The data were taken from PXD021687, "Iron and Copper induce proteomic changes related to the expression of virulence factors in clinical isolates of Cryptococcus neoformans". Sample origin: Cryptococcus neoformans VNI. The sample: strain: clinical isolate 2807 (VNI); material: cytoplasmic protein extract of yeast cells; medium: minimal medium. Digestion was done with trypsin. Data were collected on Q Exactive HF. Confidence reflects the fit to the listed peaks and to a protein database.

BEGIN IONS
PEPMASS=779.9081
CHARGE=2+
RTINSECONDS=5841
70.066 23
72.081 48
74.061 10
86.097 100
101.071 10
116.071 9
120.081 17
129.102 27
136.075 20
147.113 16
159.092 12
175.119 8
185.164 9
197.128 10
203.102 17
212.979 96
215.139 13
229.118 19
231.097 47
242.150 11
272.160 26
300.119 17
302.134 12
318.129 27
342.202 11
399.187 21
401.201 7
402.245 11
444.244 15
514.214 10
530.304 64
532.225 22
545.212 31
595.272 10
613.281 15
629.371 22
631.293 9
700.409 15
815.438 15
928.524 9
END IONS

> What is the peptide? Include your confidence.
TESVDVLDAVGANIR
Est. probability: 0.99

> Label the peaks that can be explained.
mz,ion
175.119,y1
402.245,y3
530.304,y5
629.371,y6
700.409,y7
815.438,y8
928.524,y9
231.097,b2
318.129,b3
532.225,b5
631.293,b6
300.119,b3-18
399.187,b4-18
514.214,b5-18
613.281,b6-18
74.061,a1
203.102,a2
229.118,int(LD)
302.134,int(SVD)
401.201,int(SVDV)
72.081,imm V
86.097,imm L/I

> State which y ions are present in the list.
y1, y3, y5, y6, y7, y8 and y9.

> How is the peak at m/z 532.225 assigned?
You are looking at b5 at m/z 532.225, which corresponds to the first 5 residues (TESVD), charge 1+.

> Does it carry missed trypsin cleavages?
Zero.

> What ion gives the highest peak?
At m/z 86.097: imm L/I, corresponding to the immonium ion of leucine or isoleucine.